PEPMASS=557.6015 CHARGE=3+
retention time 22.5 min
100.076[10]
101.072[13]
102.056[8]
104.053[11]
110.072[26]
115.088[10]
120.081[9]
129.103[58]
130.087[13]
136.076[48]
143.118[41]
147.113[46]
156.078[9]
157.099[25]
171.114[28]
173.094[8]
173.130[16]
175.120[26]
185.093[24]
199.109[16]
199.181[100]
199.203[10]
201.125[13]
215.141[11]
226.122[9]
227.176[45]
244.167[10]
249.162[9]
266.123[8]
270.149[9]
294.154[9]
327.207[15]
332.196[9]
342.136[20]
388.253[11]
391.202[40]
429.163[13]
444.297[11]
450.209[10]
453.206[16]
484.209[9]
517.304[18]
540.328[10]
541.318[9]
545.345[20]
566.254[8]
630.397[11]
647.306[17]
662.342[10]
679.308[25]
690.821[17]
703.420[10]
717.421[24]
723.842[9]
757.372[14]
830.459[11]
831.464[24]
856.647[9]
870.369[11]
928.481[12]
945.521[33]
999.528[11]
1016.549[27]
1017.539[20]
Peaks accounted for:
101.072 imm(Q)
102.056 imm(E)
104.053 imm(M)
110.072 imm(H)
129.103 y1-H2O
130.087 y1-NH3
147.113 y1
199.181 a2
227.176 b2
294.154 y2
327.207 y3-CH4SO
391.202 y3
429.163 internal-SPED
453.206 y11+++
566.254 y9++
647.306 y11-CH4SO++
679.308 y11++
757.372 y6
Match: LISPEDMQTHQPM[Oxidation]K - confident
Mods: oxidation on M13 | Bond coverage: 7 of 13 | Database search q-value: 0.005 | Protein match: Mitochondrial RNA-splicing protein MRS4 (MRS4, P23500) | Residues: 109-122 | Organism: Saccharomyces cerevisiae | Measured neutral mass: 1669.783 Da | Residues the ladder does not order: P4-E5, D6-Q8, T9-Q11

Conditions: The specimen is from Saccharomyces cerevisiae. The sample: material: mitochondria; genotype: wild type; method: Orbitrap Exploris 480, DDA positive mode. Protease used: trypsin. Fragmentation mode: HCD.